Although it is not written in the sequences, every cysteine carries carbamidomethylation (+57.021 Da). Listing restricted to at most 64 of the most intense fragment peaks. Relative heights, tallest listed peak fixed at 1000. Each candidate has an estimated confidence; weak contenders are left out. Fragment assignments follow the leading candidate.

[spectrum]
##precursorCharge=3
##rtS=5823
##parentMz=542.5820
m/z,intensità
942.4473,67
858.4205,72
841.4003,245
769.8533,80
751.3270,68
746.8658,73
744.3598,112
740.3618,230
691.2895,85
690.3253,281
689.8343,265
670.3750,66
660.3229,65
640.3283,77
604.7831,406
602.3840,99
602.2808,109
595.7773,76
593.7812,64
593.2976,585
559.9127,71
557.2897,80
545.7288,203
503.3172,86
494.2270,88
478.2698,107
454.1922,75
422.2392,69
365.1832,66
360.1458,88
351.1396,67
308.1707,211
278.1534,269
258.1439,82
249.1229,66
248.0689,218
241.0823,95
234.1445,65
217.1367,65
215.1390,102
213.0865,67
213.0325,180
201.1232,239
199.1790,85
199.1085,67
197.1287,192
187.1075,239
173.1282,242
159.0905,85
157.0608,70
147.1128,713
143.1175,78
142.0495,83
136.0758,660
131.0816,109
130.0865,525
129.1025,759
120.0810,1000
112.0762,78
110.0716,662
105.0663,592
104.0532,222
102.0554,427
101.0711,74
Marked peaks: imm. E (102.0554), imm. M (104.0532), imm. H (110.0716), imm. F (120.0810), y1-H2O (129.1025), y1-NH3 (130.0865), y1 (147.1128), int. SI-CO (173.1282), int. SI (201.1232), b2 (248.0689), int. TF (249.1229), y2 (278.1534), int. GIH (308.1707), y4 (478.2698), y5 (593.2976), y10-H2O++ (595.7773), y10++ (604.7831), y12++ (689.8343), y6 (740.3618), y13++ (769.8533), y7 (841.4003), y8 (942.4473)
Top candidate: SCGIHETTFN[+0.9840]SIMK (very strong, 99%)
Mods: deamidation on N10 | Mass error: +1.0 ppm | Explained intensity: 60% | Bond coverage: 10 of 13 | Residues whose order the peaks leave open: G3-I4, H5-E6, S11-I12

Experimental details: Biological source: Homo sapiens. Fragmentation: HCD.